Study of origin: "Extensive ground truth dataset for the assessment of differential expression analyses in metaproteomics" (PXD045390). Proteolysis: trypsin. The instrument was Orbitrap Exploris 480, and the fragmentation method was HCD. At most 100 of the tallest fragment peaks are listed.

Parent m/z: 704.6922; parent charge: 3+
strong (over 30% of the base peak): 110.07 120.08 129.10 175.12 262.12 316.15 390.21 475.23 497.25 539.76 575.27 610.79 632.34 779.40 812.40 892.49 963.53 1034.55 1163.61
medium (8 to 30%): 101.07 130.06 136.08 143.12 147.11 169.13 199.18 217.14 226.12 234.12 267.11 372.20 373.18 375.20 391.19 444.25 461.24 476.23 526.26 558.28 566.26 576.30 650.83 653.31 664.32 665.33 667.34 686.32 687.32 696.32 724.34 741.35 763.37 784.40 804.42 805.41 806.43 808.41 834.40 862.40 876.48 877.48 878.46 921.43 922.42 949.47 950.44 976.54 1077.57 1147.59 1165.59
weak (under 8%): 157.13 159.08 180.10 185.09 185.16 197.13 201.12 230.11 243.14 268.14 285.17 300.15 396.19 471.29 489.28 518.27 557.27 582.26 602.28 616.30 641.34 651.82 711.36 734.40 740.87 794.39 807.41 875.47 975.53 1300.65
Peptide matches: {"QRPDPAFHEAALFGAISER": "99%"}
Calculated monoisotopic mass: 2111.0548 Da; Precursor mass error: -0.0 ppm; Matched intensity: 61%; Bonds covered: 12 of 18; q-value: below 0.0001; Order not shown by the fragments: Q1-R2, P3-D4, P5-A6, G14-I16, S17-E18
Ion assignments: y1 = 175.12 | y3 = 391.19 | y6 = 632.34 | y7 = 779.40 | y7^2 = 390.21 | y8 = 892.49 | y9 = 963.53 | y10 = 1034.55 | y11 = 1163.61 | y12 = 1300.65 | y12^2 = 650.83 | y15^2 = 808.41 | b2 = 285.17 | b4 = 497.25 | b6 = 665.33 | b7 = 812.40 | b8 = 949.47 | b8^2 = 475.23 | b9^2 = 539.76 | b10^2 = 575.27 | b11^2 = 610.79 | b12^2 = 667.34 | b13^2 = 740.87 | y3-H2O = 373.18 | y5-NH3 = 558.28 | y8-NH3 = 875.47 | b2-NH3 = 268.14 | b7-H2O = 794.39 | b10-H2O^2 = 566.26 | b11-NH3^2 = 602.28 | a1 = 101.07 | internal IS = 201.12 | internal HE = 267.11 | internal PAFHE = 582.26 | imm H = 110.07 | imm F = 120.08